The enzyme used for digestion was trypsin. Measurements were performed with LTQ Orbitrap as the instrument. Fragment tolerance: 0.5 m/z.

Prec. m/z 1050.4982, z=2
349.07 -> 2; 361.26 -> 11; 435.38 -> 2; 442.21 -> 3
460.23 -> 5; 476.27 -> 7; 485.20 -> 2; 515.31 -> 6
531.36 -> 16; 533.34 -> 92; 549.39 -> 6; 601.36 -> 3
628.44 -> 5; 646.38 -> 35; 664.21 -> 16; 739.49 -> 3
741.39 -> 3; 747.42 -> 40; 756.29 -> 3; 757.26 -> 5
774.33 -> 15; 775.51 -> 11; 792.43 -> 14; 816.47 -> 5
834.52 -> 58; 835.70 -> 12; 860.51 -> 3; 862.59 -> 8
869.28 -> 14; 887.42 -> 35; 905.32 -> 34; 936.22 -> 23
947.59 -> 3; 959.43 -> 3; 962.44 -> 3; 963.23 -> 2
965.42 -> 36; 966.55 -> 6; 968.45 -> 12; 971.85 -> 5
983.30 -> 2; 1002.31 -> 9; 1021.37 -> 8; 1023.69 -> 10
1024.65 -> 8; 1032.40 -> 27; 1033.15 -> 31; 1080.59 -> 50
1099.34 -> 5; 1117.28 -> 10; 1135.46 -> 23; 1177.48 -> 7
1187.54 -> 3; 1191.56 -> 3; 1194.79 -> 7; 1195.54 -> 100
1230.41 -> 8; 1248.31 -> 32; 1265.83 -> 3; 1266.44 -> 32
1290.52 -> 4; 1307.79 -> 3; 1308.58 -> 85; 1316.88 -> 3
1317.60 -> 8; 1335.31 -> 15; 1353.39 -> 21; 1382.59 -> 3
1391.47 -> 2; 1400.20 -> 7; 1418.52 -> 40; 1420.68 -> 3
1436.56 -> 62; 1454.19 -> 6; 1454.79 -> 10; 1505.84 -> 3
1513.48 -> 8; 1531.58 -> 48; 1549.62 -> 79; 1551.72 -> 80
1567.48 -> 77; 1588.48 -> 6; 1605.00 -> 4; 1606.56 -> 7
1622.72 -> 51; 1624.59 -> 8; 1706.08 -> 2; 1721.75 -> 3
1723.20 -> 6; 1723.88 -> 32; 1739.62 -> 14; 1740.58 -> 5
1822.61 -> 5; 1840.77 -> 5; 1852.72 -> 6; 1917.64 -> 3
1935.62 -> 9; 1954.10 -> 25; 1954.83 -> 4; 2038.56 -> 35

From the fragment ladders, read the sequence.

Taking the precursor at m/z 1050.4982 with its charge of 2+, we get a neutral mass of 2098.982 Da.

The y series is read from the C-terminus and starts from water plus a proton (19.018):
y? 361.26: +342.24 = a gap consistent with R + W
y? 476.27: +115.01 = D
y? 533.34: +57.07 = G
y? 646.38: +113.04 = L/I
y? 747.42: +101.04 = T
y? 834.52: +87.10 = S
y? 965.42: +130.90 = M
y? 1080.59: +115.17 = D
y? 1195.54: +114.95 = D
y? 1308.58: +113.04 = L/I
y? 1436.56: +127.98 = K/Q
y? 1551.72: +115.16 = D
y? 1622.72: +71.00 = A
y? 1723.88: +101.16 = T
Delta mass, final y ion to intact peptide (MH+): 376.11 = an unread stretch

b series, read from the N-terminus, starting from a proton (1.007):
b? 549.39: +548.38 = an unread stretch
b? 664.21: +114.82 = D
b? 792.43: +128.22 = K/Q
b? 905.32: +112.89 = L/I
b? 1135.46: +230.14 = a gap consistent with D + D, or E + T, or M + V
b? 1266.44: +130.98 = M
b? 1353.39: +86.95 = S
b? 1454.79: +101.40 = T
b? 1567.48: +112.69 = L/I
b? 1624.59: +57.11 = G
b? 1739.62: +115.03 = D
b? 1840.77: +101.15 = T
b? 1954.10: +113.33 = L/I
From: last b ion; to: whole peptide (MH+ - H2O); difference: 127.88 = K/Q

These steps get as far as <376.11>TAD(K/Q)LDDMSTLGDTL(K/Q), leaving the gaps open. Mass does not tell L from I, so L stands for either.

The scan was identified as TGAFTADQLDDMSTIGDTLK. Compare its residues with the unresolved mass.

Gap 376.11 -> TGAF (376.175)
Whole peptide: calculated 2098.973 Da, measured 2098.982.

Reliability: 85%
Other possibilities: TGAFTADQLDDMSTIGDTIK (15%)
Identified fragments, assuming the first: 349.07 (a4); 361.26 (y3); 460.23 (b5-18); 476.27 (y4); 515.31 (y5-18); 531.36 (b6-18); 533.34 (y5); 549.39 (b6); 628.44 (y6-18); 646.38 (y6); 664.21 (b7); 747.42 (y7); 774.33 (b8-18); 792.43 (b8); 816.47 (y8-18); 834.52 (y8); 835.70 (y8 M+1); 862.59 (y16^2+); 887.42 (b9-18); 905.32 (b9); 936.22 (y17^2+); 947.59 (y9-18); 965.42 (y9); 966.55 (y9 M+1); 1002.31 (b10-18); 1080.59 (y10); 1117.28 (b11-18); 1135.46 (b11); 1177.48 (y11-18); 1195.54 (y11); 1266.44 (b12); 1290.52 (y12-18); 1308.58 (y12); 1353.39 (b13); 1436.56 (y13); 1454.79 (b14); 1549.62 (b15-18); 1551.72 (y14); 1567.48 (b15); 1606.56 (b16-18); 1622.72 (y15); 1624.59 (b16); 1721.75 (b17-18); 1723.88 (y16); 1739.62 (b17); 1740.58 (b17 M+1); 1840.77 (b18); 1852.72 (y17-18); 1954.10 (b19)